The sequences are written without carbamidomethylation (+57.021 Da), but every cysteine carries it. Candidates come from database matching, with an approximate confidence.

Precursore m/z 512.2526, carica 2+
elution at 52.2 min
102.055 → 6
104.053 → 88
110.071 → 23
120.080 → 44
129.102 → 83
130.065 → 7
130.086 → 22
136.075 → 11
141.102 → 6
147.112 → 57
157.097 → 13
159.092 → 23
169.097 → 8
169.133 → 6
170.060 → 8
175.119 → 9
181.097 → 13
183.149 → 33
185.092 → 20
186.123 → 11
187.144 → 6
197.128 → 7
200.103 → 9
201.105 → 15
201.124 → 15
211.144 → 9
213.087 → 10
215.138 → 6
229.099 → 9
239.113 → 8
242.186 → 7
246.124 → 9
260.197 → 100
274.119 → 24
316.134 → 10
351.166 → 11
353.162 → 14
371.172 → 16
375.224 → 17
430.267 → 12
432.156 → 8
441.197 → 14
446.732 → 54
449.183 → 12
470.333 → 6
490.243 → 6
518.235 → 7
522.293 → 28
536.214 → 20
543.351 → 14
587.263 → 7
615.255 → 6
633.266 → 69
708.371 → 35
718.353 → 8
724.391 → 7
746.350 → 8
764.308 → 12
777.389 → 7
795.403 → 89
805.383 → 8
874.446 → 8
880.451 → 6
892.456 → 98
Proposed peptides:
1. MPSWFDLK, 50%
2. MPSWFDIK, 50%
I/L variants: identical fragment masses.
Neutral mass: 1022.491 Da
Matched peaks (top candidate):
104.053 → imm M
120.080 → imm F
129.102 → y1-H2O+
130.086 → y1-NH3+
147.112 → y1+
157.097 → internal PS-CO
159.092 → imm W
185.092 → internal PS
201.105 → a2+
229.099 → b2+
242.186 → y2-H2O+
246.124 → internal SW-CO
260.197 → y2+
274.119 → internal SW
316.134 → b3+
353.162 → internal PSW-H2O
371.172 → internal PSW
375.224 → y3+
446.732 → y7++
449.183 → internal WFD
522.293 → y4+
536.214 → internal SWFD
633.266 → internal PSWFD
708.371 → y5+
746.350 → internal PSWFDL
764.308 → b6+
777.389 → y6-H2O+
795.403 → y6+
874.446 → y7-H2O+
892.456 → y7+

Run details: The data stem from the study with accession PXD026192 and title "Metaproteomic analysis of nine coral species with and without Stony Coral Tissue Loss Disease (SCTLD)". Recorded for this sample: organism: Dichocoenia stokesii; material: coral nubbin (tissue with skeleton). Proteins were proteolysed with trypsin. The mass spectrometer was Orbitrap Fusion Lumos.